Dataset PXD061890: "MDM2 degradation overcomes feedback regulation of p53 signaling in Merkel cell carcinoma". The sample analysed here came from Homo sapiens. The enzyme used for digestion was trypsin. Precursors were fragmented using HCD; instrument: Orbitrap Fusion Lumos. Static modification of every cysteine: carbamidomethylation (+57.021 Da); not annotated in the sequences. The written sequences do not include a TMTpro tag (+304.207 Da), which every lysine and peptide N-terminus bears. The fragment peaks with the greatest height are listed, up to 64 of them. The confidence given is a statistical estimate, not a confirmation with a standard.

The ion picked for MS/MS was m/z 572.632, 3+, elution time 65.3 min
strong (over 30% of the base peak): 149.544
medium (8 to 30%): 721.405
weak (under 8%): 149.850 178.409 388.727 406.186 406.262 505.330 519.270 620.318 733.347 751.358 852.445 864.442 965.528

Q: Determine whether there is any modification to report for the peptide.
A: No, nothing to report.

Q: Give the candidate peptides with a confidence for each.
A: {"TVTDMLMTICAR": 0.99}

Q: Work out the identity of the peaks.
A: 721.405 b4 | 751.358 y6 | 852.445 b5 | 620.318 y5 | 519.270 y4 | 406.186 y3 | 864.442 y7 | 505.330 b2 | 965.528 b6 | 406.262 b1 | 733.347 y6-18

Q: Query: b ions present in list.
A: b1, b2, b4, b5 and b6.

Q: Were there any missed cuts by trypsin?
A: Zero.

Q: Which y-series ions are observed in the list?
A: y3, y4, y5, y6 and y7.

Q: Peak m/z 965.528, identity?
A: The m/z 965.528 peak is b6, meaning the first 6 residues (TVTDML), charge 1+.